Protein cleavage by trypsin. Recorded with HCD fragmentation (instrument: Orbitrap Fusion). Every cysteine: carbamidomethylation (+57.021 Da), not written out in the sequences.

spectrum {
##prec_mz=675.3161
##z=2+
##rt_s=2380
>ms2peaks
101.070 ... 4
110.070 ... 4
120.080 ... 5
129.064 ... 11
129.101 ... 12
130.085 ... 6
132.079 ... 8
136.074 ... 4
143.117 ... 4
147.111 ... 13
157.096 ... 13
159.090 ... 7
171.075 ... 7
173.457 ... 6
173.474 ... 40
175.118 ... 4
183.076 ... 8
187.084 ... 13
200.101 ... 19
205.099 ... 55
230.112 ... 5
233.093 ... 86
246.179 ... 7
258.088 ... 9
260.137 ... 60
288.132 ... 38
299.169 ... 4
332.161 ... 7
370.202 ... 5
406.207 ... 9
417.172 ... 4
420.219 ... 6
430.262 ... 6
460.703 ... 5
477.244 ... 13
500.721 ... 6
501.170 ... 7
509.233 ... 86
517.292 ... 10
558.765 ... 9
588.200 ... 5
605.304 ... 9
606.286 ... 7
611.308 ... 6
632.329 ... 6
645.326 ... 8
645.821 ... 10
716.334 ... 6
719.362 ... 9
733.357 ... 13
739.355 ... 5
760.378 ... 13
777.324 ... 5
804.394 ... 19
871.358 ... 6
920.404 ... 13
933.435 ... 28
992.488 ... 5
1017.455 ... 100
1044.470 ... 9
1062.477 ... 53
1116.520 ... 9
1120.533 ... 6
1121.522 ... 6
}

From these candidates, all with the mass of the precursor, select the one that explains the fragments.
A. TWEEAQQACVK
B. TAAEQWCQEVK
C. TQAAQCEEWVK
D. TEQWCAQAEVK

The answer is A. Count the b and y ions that match: 11 for A, 3 for B, 3 for C and 2 for D.

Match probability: 90%
Explained peaks:
- 101.070: Q immonium
- 129.101: y1-H2O
- 130.085: y1-NH3
- 147.111: y1
- 159.090: W immonium
- 246.179: y2
- 260.137: a2
- 288.132: b2
- 406.207: y3
- 417.172: b3
- 477.244: y4
- 605.304: y5
- 716.334: y6-NH3
- 733.357: y6
- 804.394: y7
- 933.435: y8
- 1044.470: y9-H2O
- 1062.477: y9
Apparently also in the isolation window: TMVPCQDSPSVK (2+), giving b2 233.093, b3 332.161, y4 430.262, y5 517.292, y7 760.378, y8 920.404, y9 1017.455, y10 1116.520